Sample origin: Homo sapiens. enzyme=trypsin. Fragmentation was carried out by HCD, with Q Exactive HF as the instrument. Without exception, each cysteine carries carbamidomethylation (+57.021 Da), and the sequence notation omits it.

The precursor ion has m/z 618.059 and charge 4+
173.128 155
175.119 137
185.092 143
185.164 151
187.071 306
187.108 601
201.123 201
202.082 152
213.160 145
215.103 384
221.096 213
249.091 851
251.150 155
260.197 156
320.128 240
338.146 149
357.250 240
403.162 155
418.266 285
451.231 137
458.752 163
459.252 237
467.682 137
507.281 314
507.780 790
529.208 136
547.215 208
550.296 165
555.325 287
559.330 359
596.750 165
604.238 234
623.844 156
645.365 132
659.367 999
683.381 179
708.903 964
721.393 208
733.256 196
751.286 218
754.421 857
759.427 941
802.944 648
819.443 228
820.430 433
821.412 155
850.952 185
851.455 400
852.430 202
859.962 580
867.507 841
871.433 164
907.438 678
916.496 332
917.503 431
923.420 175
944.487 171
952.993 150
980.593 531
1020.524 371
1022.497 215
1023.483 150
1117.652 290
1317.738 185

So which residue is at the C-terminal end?
Residue: lysine (K).

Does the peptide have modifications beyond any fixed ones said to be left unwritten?
Yes. Mods: oxidation on M1.

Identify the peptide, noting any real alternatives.
M[+15.9949]TATGSGENSTVAEHLIAQHSAIK
Chance of being right: 0.99

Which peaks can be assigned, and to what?
y2 260.197
y4 418.266
y5 555.325
y6 683.381
y7 754.421
y8 867.507
y9 980.593
y10 1117.652
y10(2+) 559.330
y11(2+) 623.844
y12 1317.738
y12(2+) 659.367
y13(2+) 708.903
y14(2+) 759.427
y15(2+) 802.944
y16(2+) 859.962
y18(2+) 952.993
b2 249.091
b3 320.128
b8 751.286
y4-NH3(2+) 201.123
y16-H2O(2+) 850.952
y16-NH3(2+) 851.455
y18-NH3(2+) 944.487
b2-CH4SO 185.092
b4-H2O 403.162
b6-H2O 547.215
b7-H2O 604.238
a2 221.096
internal GE 187.071
internal NS 202.082
internal HL 251.150
internal AEH 338.146
internal AEHL 451.231